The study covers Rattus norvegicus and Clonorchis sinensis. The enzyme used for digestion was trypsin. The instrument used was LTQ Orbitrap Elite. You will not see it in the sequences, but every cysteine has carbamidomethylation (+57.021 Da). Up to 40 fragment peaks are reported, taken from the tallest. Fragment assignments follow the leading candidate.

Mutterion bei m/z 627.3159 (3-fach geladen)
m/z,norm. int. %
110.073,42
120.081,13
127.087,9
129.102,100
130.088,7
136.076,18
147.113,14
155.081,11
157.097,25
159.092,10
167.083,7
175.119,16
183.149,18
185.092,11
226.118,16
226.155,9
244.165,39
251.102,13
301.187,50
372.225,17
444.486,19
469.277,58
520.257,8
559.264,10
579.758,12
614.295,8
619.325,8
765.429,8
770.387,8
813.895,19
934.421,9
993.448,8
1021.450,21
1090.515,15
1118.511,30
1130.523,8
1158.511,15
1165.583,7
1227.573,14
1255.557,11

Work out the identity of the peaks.
147.113 = y1 +K, 244.165 = y2 +P, 301.187 = y3 +G, 372.225 = y4 +A, 469.277 = y5 +P, 1165.583 = y10, 770.387 = y13 2+ +SMR, 813.895 = y14 2+ +S, 157.097 = b2 +GV, 130.088 = y1-NH3, 129.102 = a2, 226.155 = a3, 127.087 = internal-GP-CO, 155.081 = internal-GP, 167.083 = internal-PS-H2O, 185.092 = internal-PS, 226.118 = internal-PAG, 559.264 = internal-PSSMR, 110.073 = imm H, 120.081 = imm F, 159.092 = imm W

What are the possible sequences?
GVPSSMRPFWEHPAGPK
Certainty: very high, 99%

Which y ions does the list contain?
y1, y2, y3, y4, y5, y10, y13 and y14.

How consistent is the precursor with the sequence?
From the calculated m/z, 627.3139, an error of +3.2 ppm follows.

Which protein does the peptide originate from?
Mitochondrial pyruvate carrier (CLF_102613, G7Y882, Clonorchis sinensis), residues 111 to 127 (other genes whose proteins hold it: 1).

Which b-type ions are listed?
b2.